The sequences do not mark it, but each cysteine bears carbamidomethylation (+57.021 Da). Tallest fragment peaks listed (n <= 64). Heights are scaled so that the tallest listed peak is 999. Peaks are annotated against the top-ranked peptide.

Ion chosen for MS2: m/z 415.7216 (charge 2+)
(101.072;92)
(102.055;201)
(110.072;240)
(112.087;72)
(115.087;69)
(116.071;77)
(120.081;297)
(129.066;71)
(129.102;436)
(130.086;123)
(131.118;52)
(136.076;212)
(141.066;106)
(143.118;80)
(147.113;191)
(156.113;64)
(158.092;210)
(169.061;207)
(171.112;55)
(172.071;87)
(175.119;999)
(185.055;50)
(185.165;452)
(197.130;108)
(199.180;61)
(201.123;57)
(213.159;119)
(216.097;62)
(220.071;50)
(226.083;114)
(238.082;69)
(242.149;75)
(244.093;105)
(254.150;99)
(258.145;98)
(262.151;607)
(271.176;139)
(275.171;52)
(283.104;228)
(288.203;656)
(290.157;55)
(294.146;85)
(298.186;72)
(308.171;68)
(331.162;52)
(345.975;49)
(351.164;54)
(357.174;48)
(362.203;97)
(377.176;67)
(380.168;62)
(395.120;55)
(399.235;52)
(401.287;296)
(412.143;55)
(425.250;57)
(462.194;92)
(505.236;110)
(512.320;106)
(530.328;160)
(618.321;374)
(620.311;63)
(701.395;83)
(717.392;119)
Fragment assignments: 175.119: y1 | 288.203: y2 | 401.287: y3 | 530.328: y4 | 701.395: y6 | 244.093: b2 | 158.092: y1-NH3 | 271.176: y2-NH3 | 512.320: y4-H2O | 226.083: b2-H2O | 283.104: b3-H2O | 412.143: b4-H2O | 102.055: a1 | 216.097: a2 | 112.087: R-NH3 immonium
Suggested sequence: ENGELLR
Chance of being right: 0.50
Also possible: ENGELIR - 0.50
Neutral mass: 829.429 Da

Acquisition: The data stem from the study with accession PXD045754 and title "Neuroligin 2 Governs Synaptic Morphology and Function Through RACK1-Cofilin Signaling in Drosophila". The sample analysed here came from Drosophila melanogaster. Experimental condition: extract: affinity pull-down. Digest: trypsin. Instrument = Q Exactive; fragmentation = HCD.